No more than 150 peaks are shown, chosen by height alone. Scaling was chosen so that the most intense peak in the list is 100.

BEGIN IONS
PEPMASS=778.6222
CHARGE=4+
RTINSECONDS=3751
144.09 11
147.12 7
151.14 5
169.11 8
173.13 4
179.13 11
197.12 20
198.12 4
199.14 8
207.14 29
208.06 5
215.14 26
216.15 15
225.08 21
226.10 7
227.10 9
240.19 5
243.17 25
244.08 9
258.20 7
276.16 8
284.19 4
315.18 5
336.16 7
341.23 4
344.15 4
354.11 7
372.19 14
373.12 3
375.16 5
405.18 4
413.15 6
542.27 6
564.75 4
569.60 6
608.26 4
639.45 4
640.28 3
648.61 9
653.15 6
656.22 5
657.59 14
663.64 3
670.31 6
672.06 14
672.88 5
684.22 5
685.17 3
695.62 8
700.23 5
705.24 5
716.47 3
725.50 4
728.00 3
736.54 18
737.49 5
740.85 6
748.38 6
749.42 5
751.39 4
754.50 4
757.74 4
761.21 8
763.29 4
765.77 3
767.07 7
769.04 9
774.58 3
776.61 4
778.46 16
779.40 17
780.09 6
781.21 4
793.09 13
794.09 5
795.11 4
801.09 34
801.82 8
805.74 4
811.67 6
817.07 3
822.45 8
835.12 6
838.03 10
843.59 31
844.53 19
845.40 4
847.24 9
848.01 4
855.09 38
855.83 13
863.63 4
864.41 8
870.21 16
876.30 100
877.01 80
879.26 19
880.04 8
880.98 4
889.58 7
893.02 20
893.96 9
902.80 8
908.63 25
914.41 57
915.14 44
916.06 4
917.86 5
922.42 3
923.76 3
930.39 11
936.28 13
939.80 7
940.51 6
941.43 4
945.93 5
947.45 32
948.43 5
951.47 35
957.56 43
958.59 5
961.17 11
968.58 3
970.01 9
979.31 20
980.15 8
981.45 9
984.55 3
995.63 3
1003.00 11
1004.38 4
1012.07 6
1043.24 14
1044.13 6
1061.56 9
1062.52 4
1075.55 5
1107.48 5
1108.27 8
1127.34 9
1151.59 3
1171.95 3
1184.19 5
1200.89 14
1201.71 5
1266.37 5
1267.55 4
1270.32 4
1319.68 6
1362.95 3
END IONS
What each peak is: 144.09 [a1], 147.12 [y1], 215.14 [a2], 225.08 [b2-H2O], 243.17 [b2], 276.16 [y2], 344.15 [a3], 372.19 [b3], 373.12 [b3 isotope], 375.16 [y3], 672.06 [y11^2+], 736.54 [y12^2+], 748.38 [y6], 793.09 [y13^2+], 801.09 [y21^3+], 843.59 [y14^2+], 876.30 [y23^3+ or b16-H2O^2+], 879.26 [y15^2+], 914.41 [y16^2+ or y24^3+], 957.56 [y25^3+], 970.01 [y17-H2O^2+], 979.31 [y17^2+], 1043.24 [y18^2+], 1200.89 [y21^2+]
Candidates, best first:
  [Acetyl]-EAENPEGEEKEAATLEVERPLPM[Oxidation]EVEK - 0.65
Measured neutral mass: 3110.460 Da

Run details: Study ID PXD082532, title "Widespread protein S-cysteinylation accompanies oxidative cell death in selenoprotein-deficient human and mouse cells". Species in the dataset: Homo sapiens and Mus musculus. Digestion protease: trypsin. Tandem mass spectra were obtained on Orbitrap Fusion Lumos by means of HCD fragmentation. Fragment m/z values are accurate only to about 0.5.